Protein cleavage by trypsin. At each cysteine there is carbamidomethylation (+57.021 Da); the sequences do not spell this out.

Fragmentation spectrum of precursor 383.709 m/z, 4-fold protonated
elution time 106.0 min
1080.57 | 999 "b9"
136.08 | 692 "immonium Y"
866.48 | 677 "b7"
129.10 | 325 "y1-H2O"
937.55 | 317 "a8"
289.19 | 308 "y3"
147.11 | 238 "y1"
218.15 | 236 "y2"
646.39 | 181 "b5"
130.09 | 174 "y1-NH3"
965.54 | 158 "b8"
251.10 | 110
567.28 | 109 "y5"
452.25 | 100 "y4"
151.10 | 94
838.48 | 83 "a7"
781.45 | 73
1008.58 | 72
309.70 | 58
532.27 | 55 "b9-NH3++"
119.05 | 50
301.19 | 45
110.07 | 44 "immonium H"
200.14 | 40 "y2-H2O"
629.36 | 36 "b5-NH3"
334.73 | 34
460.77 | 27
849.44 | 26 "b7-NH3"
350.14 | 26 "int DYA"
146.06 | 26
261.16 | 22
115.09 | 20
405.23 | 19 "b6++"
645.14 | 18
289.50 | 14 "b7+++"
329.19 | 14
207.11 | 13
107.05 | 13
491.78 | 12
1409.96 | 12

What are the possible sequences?
1. VRRPHYGVDYAAK (99%)

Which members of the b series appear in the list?
b5, b6, b7, b8 and b9.